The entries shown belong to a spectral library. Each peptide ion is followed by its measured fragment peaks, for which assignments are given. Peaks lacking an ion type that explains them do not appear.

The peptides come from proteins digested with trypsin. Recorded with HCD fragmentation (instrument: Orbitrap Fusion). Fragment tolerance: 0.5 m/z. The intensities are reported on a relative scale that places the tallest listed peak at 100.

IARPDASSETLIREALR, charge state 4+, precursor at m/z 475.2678
175.06: 11 "y1";
185.06: 6 "b2";
359.20: 3 "y3";
379.23: 5 "y6++";
486.39: 28 "y8++";
550.86: 20 "y9++";
553.22: 15 "b5";
590.03: 11 "y16-H2O+++ or y16-NH3+++";
594.45: 31 "y10++";
595.82: 100 "y16+++";
624.32: 11 "b6";
637.69: 9 "y11++";
673.46: 10 "y12++";
711.33: 4 "b7";
740.30: 4 "y6-NH3";
779.47: 9 "y14++";
806.03: 5 "b15++";
927.48: 2 "b9"
Confidence: 99%

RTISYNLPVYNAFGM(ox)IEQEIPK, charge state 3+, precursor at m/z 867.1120
120.16: 25 "imm(F)";
129.10: 57 "a1 or y1-H2O";
136.04: 61 "imm(Y)";
227.11: 32 "y2-NH3";
244.07: 100 "y2";
258.04: 24 "b2";
357.16: 28 "y3";
473.32: 17 "b8++";
502.37: 24 "y8++";
614.41: 22 "y5";
640.25: 27 "y11++";
735.41: 49 "b6";
848.41: 73 "b7";
1044.51: 44 "b9";
1045.49: 35 "b9 isotope";
1060.50: 52 "y9";
1207.61: 42 "b10 or y10";
1392.54: 16 "y12 or b12"
Confidence: 99%

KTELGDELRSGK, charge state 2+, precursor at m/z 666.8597
129.13: 66 "y1-H2O";
147.18: 5 "y1";
212.15: 7 "b2-H2O";
213.16: 8 "b2-NH3";
230.17: 14 "b2";
291.21: 7 "y3";
341.12: 8 "b3-H2O";
359.09: 16 "b3";
429.17: 6 "y4-H2O";
447.32: 7 "y4";
454.23: 4 "b4-H2O";
472.31: 12 "b4";
487.75: 5 "y9++";
543.49: 9 "y10-H2O++";
552.46: 15 "y10++";
560.32: 16 "y5";
593.99: 20 "b11++ or y11-H2O++";
603.02: 100 "y11++";
657.70: 72 "prec-H2O++";
773.36: 5 "b7";
774.39: 3 "b7 isotope";
804.30: 13 "y7";
805.35: 7 "y7 isotope";
844.42: 3 "y8-NH3";
861.40: 57 "y8";
862.38: 22 "y8 isotope";
957.51: 3 "y9-NH3";
974.45: 37 "y9";
975.44: 21 "y9 isotope";
1042.47: 5 "b9";
1043.49: 3 "b9 isotope";
1085.46: 6 "y10-H2O";
1103.52: 46 "y10";
1104.51: 26 "y10 isotope";
1186.54: 10 "b11";
1187.49: 8 "b11 isotope";
1204.59: 58 "y11";
1205.53: 34 "y11 isotope"
Confidence: 99%

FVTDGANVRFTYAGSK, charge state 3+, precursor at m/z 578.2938
120.18: 18 "imm(F)";
129.11: 25 "y1-H2O";
136.07: 24 "imm(Y)";
147.12: 15 "y1";
219.10: 49 "a2";
229.07: 10 "b2-H2O";
247.17: 13 "b2";
344.10: 5 "y4-H2O";
362.19: 6 "y4";
465.45: 4 "y8++";
635.73: 22 "y12++";
693.50: 18 "y13++";
743.96: 100 "y14++";
793.51: 14 "y15++";
929.47: 4 "y8";
1028.40: 2 "y9";
1090.56: 2 "b10-NH3";
1125.53: 3 "y10-NH3";
1253.61: 5 "y12-NH3";
1254.63: 3 "y12-NH3 isotope"
Confidence: 99%